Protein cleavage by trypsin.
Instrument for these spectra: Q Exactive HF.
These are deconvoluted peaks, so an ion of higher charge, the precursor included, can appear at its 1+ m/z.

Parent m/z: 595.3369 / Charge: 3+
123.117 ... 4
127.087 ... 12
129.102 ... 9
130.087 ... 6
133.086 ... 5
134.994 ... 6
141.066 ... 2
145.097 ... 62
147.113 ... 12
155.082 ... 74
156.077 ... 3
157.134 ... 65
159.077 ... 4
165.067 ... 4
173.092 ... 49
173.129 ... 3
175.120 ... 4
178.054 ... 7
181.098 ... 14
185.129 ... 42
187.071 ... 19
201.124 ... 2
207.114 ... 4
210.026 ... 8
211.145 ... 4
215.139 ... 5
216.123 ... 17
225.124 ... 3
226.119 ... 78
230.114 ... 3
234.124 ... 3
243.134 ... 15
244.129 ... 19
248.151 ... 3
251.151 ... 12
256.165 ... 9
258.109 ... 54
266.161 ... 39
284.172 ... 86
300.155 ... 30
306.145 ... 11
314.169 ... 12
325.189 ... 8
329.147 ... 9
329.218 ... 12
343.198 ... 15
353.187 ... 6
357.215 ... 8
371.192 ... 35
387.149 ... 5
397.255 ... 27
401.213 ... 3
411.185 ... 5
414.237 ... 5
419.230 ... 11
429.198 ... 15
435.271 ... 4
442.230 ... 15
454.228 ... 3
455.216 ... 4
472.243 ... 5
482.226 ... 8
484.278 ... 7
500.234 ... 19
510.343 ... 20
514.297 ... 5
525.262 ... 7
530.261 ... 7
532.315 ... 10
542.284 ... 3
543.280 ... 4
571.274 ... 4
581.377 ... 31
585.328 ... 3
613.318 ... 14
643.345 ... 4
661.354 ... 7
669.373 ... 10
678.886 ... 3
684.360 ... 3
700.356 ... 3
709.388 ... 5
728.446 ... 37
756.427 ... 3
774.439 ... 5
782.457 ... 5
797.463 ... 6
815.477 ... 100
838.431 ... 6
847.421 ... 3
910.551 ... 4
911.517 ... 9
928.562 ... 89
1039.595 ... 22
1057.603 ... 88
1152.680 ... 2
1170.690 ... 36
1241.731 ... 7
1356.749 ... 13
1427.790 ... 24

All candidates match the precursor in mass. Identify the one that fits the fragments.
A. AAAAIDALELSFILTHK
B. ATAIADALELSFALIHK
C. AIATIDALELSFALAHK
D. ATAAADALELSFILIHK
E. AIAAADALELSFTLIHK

Answer: B
Matching the b and y ions to the spectrum gives 2 for A, 18 for B, 7 for C, 6 for D and 6 for E.

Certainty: firm
Fragment ions:
y1-18 129.10
y1-17 130.09
a2 145.10
y1 147.11
b2-18 155.08
internal AI-28 157.13
internal AD-28 159.08
b2 173.09
internal LS-28 173.13
internal AI 185.13
internal AD 187.07
internal LS 201.12
internal LE-28 215.14
internal LE-18 225.12
b3-18 226.12
internal LE 243.13
b3 244.13
internal IH 251.15
internal AIA 256.17
internal ADA 258.11
y2-18 266.16
y2 284.17
internal IAD 300.16
internal SFA 306.15
internal ALE 314.17
a4 329.22
b4 357.22
internal AIAD 371.19
y3 397.26
internal LSFA 419.23
internal DALE 429.20
internal ALIH 435.27
y4 510.34
y14(3+) 514.30
b6-18 525.26
b6 543.28
y5 581.38
y12(2+) 678.89
b8-18 709.39
y6 728.45
y7-18 797.46
y7 815.48
b9-18 838.43
y8-18 910.55
y8 928.56
y9-18 1039.60
y9 1057.60
y10-18 1152.68
y10 1170.69
y11 1241.73
y12 1356.75
y13 1427.79